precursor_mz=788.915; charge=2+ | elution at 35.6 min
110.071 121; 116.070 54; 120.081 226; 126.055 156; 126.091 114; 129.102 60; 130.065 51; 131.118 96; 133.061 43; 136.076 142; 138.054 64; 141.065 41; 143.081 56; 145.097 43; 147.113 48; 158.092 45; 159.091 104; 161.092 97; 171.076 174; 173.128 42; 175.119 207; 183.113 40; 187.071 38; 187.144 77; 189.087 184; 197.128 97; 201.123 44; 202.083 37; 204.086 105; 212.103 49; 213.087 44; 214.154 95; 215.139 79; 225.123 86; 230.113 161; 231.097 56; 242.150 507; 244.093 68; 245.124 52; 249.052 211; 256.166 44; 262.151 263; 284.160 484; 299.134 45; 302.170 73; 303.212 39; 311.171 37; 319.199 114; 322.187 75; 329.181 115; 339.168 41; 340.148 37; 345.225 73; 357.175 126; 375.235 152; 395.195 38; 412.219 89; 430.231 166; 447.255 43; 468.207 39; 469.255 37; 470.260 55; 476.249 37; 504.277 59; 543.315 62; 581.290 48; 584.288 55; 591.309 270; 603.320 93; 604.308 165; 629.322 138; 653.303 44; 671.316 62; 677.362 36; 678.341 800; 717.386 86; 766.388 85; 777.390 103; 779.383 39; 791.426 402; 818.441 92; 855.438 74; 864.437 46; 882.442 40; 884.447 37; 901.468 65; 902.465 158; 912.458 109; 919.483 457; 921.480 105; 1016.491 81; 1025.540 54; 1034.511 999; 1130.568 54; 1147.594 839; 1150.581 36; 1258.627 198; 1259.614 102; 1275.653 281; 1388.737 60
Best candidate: STLQLDQLSSEISR
Conf.: 99%
Calculated mass: 1575.8104 Da; Intensity explained: 65%; From protein: Tiggrin (Tig, Q9VMD9); Residues: 93-106; Taxon: Drosophila melanogaster
Interpreted peaks: y1-NH3 at 158.092, a2 at 161.092, b2-H2O at 171.076, LS-CO internal at 173.128, y1 at 175.119, LS-H2O internal at 183.113, TL-CO internal at 187.144, b2 at 189.087, TL-H2O internal at 197.128, LS internal at 201.123, LQ-CO internal at 214.154, TL internal at 215.139, LQ internal at 242.150, DQ internal at 244.093, y2-NH3 at 245.124, y2 at 262.151, b3-H2O at 284.160, b3 at 302.170, QLS-H2O internal at 311.171, QLS internal at 329.181, QLD internal at 357.175, y3 at 375.235, b4-H2O at 412.219, b4 at 430.231, LQLD internal at 470.260, y4 at 504.277, b5 at 543.315, y5 at 591.309, y11-H2O²⁺ at 629.322, y6 at 678.341, y7 at 791.426, y8-H2O at 901.468, y8-NH3 at 902.465, y8 at 919.483, y9-H2O at 1016.491, y9 at 1034.511, y10-NH3 at 1130.568, y10 at 1147.594, y11-NH3 at 1258.627, y11 at 1275.653, y12 at 1388.737

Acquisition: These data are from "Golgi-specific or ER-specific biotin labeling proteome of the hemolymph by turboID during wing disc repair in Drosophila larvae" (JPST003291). Species sampled: Drosophila melanogaster. The sample: material: larval hemolymph; genotype: fat body Mgat2-V5-TurboID (Golgi-targeted); treatment: wing disc ablation. For digestion, trypsin was used. Note that the data were acquired on Q Exactive with HCD fragmentation.